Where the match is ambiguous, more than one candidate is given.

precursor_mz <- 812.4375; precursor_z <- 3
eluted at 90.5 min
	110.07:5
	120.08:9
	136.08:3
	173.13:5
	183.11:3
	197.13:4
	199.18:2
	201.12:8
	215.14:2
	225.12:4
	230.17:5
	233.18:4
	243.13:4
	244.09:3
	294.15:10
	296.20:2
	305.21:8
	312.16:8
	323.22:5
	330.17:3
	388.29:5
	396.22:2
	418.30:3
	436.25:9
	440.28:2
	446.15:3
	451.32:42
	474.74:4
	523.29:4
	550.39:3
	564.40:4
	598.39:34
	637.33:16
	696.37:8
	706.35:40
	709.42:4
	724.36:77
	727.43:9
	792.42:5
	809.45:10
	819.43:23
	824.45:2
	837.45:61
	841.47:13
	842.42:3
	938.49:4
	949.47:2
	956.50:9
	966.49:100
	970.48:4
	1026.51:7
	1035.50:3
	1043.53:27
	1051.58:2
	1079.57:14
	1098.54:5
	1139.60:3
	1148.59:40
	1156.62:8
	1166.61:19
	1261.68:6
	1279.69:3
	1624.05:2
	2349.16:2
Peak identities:
ion	m/z
y1	451.32
y2	598.39
y3	727.43
y4	841.47
y5	956.50
y6	1043.53
y7	1156.62
b1	436.25
b2	523.29
b3	637.33
b4	724.36
b5	837.45
b6	966.49
b7	1079.57
b8	1166.61
b9	1279.69
y3-18	709.42
y4-17	824.45
y5-18	938.49
y6-17	1026.51
y7-17	1139.60
b4-18	706.35
b5-18	819.43
b6-17	949.47
b8-18	1148.59
b9-18	1261.68
a4	696.37
a5	809.45
a7	1051.58
int(SL-28)	173.13
int(SL-18)	183.11
int(SL)	201.12
int(LE-28)	215.14
int(LE-18)	225.12
int(LE)	243.13
int(NE)	244.09
int(SLE-18)	312.16
int(SLE)	330.17
int(SDNE)	446.15
imm F	120.08
intact tag	305.21
Matches:
#1 [TMTpro]-MSNSLEISLISDNEFK[TMTpro]: very high, 99%
Modifications: a TMTpro tag on the N-terminus and a TMTpro tag on K16
Molecular formula: C94[13C]14H177N21[15N]4O35S
Monoisotopic mass: 2434.2911 Da
Mass error: -0.2 ppm
Share of listed intensity explained: 88%
Measured neutral mass: 2434.291 Da
Order taken from the database: none

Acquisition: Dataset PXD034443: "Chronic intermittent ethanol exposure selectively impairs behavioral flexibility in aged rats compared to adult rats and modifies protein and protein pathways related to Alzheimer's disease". The sample was obtained from Rattus norvegicus. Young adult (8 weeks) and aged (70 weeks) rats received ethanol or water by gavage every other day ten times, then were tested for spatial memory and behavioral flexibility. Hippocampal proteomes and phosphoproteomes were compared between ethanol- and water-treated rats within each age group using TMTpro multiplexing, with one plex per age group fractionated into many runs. The sample: material: hippocampus; time: aged (70 weeks old at start); tmt mix: ethanol gavage and water gavage rats; fraction: 3. Proteolysis: trypsin. The spectra were recorded on Q Exactive HF.